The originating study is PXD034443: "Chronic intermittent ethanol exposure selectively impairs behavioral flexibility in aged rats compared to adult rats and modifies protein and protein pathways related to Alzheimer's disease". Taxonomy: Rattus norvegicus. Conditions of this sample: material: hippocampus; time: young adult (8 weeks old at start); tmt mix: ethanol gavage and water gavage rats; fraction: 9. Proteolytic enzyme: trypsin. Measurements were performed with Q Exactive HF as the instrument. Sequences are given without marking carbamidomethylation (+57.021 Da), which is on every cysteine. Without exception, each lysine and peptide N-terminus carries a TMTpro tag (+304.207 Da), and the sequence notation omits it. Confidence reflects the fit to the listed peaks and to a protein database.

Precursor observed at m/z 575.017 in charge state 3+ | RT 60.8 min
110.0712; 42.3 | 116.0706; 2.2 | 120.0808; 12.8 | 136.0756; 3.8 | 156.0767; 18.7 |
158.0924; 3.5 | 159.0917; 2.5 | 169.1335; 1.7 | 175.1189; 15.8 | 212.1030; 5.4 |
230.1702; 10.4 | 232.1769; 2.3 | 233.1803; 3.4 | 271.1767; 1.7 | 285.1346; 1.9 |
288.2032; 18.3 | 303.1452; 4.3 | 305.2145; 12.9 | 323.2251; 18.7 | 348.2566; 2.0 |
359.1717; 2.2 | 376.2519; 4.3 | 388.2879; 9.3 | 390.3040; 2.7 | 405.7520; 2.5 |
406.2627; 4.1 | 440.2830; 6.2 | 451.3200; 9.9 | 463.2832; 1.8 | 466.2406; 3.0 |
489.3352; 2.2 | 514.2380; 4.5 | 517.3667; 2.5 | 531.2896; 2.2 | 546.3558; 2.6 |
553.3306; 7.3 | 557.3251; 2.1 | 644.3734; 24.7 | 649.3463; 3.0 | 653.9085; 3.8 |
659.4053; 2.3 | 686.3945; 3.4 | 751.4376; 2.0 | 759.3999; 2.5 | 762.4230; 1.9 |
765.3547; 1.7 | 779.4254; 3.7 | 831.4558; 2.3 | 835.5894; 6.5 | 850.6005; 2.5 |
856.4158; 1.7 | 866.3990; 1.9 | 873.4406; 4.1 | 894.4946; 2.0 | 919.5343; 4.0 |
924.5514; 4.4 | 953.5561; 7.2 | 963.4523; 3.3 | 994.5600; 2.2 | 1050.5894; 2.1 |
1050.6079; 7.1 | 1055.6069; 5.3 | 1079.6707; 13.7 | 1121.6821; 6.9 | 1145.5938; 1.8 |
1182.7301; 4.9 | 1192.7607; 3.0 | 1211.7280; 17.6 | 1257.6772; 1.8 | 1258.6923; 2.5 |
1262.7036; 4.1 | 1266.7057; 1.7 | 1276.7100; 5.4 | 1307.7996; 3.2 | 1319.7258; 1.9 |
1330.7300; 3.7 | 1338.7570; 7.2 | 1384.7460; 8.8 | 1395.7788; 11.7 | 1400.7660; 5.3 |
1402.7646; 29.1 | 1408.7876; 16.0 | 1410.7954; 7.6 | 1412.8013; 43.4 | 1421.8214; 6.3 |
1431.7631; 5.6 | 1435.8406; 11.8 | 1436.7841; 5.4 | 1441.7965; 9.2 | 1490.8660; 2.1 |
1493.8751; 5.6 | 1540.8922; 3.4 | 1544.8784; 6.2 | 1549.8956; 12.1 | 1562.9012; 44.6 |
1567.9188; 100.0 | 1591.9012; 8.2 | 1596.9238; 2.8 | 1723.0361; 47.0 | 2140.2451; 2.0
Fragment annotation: 175.1189 y1, 288.2032 y2, 531.2896 y4, 644.3734 y5, 759.3999 y6, 873.4406 y7, 850.6005 b2, 1079.6707 b4, 1192.7607 b5, 653.9085 b6^2, 1435.8406 b7, 158.0924 y1-NH3, 271.1767 y2-NH3, 856.4158 y7-NH3, 390.3040 a1, 1723.0361 prec, 305.2145 tag ion
Top hit: LKNDLNELR, probability 0.90
Chemical formula: C63[13C]14H133N17[15N]4O22
Calculated mass: 1722.0285 Da
Backbone bonds with an ion: 7 of 8
Neutral mass: 1722.029 Da
Residues the ladder does not order: L1-K2